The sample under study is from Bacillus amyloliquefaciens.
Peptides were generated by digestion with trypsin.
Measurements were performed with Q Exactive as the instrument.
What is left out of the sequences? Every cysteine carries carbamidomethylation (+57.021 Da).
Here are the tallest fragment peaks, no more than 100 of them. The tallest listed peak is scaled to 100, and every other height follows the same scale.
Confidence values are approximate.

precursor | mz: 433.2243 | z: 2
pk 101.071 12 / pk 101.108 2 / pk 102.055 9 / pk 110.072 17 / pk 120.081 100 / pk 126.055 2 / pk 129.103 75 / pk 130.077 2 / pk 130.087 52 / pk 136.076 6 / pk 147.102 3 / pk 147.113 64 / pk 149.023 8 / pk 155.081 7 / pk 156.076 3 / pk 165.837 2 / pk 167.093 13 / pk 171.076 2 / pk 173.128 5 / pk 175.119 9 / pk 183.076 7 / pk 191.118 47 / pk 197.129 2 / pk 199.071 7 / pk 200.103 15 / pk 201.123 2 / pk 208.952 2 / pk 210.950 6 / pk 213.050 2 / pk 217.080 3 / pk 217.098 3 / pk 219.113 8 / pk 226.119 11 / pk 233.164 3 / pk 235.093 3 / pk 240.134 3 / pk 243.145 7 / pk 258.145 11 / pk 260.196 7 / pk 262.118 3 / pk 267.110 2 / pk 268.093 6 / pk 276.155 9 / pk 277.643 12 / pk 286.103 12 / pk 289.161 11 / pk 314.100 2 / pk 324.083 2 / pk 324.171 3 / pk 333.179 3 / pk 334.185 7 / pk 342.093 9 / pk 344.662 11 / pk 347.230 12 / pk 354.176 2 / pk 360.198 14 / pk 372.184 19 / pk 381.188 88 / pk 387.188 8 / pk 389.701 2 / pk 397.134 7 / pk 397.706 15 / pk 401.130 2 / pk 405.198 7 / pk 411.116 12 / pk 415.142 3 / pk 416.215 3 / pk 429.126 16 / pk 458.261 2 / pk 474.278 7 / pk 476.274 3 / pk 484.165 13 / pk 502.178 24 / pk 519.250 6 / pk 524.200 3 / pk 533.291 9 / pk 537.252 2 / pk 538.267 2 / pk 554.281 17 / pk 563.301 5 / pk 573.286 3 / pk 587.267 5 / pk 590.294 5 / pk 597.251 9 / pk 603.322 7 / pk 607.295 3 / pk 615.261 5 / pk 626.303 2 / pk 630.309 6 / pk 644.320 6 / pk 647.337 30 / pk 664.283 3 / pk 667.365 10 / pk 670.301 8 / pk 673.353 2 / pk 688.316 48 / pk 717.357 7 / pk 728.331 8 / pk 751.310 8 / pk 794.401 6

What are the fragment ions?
{"147.113": "y1", "276.155": "y2", "405.198": "y3", "533.291": "y4", "647.337": "y5", "324.171": "y5 2+", "794.401": "y6", "397.706": "y6 2+", "219.113": "b2", "590.294": "b5", "129.103": "y1-H2O", "130.087": "y1-NH3", "258.145": "y2-H2O", "387.188": "y3-H2O", "630.309": "y5-NH3", "191.118": "a2", "101.108": "imm(K)", "102.055": "imm(E)", "120.081": "imm(F)"}

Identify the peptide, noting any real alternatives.
AFNKEEK (prob. 99%)

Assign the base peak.
The signal at m/z 120.081 is annotated imm(F): the immonium ion of phenylalanine.

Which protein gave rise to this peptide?
Peptide methionine sulfoxide reductase MsrB (msrB, A0A9Q3LFU5), residues 2 to 8.

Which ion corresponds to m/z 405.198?
The annotation at m/z 405.198 is y3, which stands for the last 3 residues (EEK), charge 1+.